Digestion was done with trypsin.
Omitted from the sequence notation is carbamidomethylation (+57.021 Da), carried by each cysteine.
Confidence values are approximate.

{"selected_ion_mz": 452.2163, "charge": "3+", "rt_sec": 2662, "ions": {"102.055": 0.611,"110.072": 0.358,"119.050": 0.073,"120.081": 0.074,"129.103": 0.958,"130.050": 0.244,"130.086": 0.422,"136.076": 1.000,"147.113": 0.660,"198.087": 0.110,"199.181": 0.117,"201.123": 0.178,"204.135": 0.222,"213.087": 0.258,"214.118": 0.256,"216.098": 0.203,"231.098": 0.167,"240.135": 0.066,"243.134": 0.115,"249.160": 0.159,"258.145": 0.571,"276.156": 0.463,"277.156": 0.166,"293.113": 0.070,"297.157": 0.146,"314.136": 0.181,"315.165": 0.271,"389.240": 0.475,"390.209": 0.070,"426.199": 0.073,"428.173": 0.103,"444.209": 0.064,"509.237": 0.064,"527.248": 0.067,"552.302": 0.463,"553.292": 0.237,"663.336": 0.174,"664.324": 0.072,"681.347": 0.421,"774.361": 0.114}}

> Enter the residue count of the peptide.
Residues: 11.

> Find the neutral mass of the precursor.
Using (m/z − 1.00728) × 3, the mass is 1353.627 Da.

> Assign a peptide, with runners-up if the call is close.
VNTETEEYLEK - almost certain

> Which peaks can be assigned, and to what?
147.113 -> y1 | 276.156 -> y2 | 389.240 -> y3 | 552.302 -> y4 | 681.347 -> y5 | 214.118 -> b2 | 315.165 -> b3 | 444.209 -> b4 | 129.103 -> y1-H2O | 130.086 -> y1-NH3 | 258.145 -> y2-H2O | 663.336 -> y5-H2O | 664.324 -> y5-NH3 | 297.157 -> b3-H2O | 426.199 -> b4-H2O | 527.248 -> b5-H2O | 198.087 -> NT-H2O internal | 213.087 -> TE-H2O internal | 216.098 -> NT internal | 231.098 -> TE internal | 243.134 -> LE internal | 249.160 -> YL-CO internal | 277.156 -> YL internal | 293.113 -> EY internal | 102.055 -> immonium E | 136.076 -> immonium Y

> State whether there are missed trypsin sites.
None.

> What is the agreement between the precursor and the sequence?
The mass error is -2.2 ppm, as the calculated m/z is 452.2173.

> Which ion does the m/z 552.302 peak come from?
Peak m/z 552.302 -> y4: the last 4 residues (YLEK), charge 1+.

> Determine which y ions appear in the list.
y1, y2, y3, y4 and y5.